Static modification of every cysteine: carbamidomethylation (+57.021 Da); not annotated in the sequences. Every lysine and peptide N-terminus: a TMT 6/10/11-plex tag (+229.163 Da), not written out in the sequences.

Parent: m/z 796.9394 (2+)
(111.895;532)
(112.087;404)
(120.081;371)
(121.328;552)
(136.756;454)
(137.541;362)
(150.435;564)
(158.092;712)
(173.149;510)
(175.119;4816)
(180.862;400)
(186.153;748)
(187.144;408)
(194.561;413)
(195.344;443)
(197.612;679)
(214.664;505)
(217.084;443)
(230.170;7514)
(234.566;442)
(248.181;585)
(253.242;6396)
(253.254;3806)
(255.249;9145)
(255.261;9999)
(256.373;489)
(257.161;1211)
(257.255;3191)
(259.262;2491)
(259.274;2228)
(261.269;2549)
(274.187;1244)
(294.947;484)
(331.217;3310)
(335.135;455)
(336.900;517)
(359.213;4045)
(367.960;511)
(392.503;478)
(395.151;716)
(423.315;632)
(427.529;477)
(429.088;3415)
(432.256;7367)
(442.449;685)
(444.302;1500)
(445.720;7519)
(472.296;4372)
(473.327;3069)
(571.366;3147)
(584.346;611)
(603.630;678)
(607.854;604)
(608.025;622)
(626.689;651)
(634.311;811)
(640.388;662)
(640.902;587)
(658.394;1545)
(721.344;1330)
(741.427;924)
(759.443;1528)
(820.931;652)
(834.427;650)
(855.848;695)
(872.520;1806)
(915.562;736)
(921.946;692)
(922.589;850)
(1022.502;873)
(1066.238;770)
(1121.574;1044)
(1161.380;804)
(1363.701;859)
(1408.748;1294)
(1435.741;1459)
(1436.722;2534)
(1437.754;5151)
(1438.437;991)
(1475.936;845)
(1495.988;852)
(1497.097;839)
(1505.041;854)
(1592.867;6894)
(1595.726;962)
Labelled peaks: 175.119: y1 +R; 274.187: y2 +V; 432.256: y4 +SA; 634.311: y6 +SD; 721.344: y7 +S; 834.427: y8 +L; 1022.502: y10 +ST; 1121.574: y11 +V; 359.213: b1 +E; 472.296: b2 +L; 571.366: b3 +V; 658.394: b4 +S; 759.443: b5 +T; 872.520: b6 +L; 158.092: y1-NH3; 257.161: y2-NH3; 640.388: b4-H2O; 741.427: b5-H2O; 331.217: a1; 444.302: a2; 1592.867: precursor; 112.087: immonium R-NH3; 230.170: tag ion
Sequence: ELVSTLSSDSAVR
Probability correct: 0.99
Chemical formula: C64[13C]4H118N17[15N]O25
Calculated monoisotopic mass: 1591.8620 Da
Error: +1.4 ppm
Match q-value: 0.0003
Protein: Enoyl CoA hydratase domain containing 2 (A0A3Q2DEJ4)
Protein's organism: Cyprinodon variegatus
Measured neutral mass: 1591.864 Da

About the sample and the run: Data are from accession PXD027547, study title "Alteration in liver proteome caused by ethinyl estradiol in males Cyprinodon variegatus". The sample originates from Cyprinodon variegatus. Conditions of this sample: run type: fraction series; material: liver; sex: male; TMT mix: 5 ethinyl estradiol 100 ng/L pools and 5 solvent control (DMSO) pools; time: 7 days exposure. Proteins were proteolysed with trypsin. Data acquired on LTQ Orbitrap Elite.